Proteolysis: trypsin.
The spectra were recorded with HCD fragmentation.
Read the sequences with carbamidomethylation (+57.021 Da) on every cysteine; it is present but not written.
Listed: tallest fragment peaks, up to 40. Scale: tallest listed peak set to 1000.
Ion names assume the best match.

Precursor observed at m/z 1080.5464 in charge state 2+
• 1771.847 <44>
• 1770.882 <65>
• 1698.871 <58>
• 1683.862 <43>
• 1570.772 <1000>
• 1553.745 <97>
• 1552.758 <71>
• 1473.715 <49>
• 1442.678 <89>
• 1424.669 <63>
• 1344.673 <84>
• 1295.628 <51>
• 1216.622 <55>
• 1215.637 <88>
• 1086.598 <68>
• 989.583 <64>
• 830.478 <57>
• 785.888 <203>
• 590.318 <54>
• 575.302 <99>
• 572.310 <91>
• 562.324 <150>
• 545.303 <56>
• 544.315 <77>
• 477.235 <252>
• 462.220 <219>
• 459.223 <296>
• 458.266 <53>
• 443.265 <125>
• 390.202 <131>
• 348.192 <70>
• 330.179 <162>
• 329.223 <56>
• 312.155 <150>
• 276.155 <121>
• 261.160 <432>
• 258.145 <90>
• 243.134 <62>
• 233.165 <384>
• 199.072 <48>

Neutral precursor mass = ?
Computed: 2159.078 Da. Method: (m/z − 1.00728) × 2.

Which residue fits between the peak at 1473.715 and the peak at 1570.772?
Gap 97.057: proline (P), residue mass 97.053.

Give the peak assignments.
276.155 = y2 +EK, 462.220 = y4 +GE, 575.302 = y5 +L, 830.478 = y7 +RV, 1086.598 = y9 +QQ, 1215.637 = y10 +E, 1344.673 = y11 +E, 1473.715 = y12 +E, 1570.772 = y13 +P, 785.888 = y13++, 1683.862 = y14 +L, 1770.882 = y15 +S, 261.160 = b2 +FL, 390.202 = b3 +E, 477.235 = b4 +S, 590.318 = b5 +L, 1698.871 = b14, 258.145 = y2-H2O, 1552.758 = y13-H2O, 1553.745 = y13-NH3, 459.223 = b4-H2O, 572.310 = b5-H2O, 233.165 = a2, 562.324 = a5, 243.134 = LE internal

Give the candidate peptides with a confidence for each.
FLESLPEEEQQRVLGEEK (0.99)

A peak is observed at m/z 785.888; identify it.
m/z 785.888 is assigned as y13++, that is, the last 13 residues (PEEEQQRVLGEEK), charge 2+.

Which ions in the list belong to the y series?
y2, y4, y5, y7, y9, y10, y11, y12, y13, y14 and y15.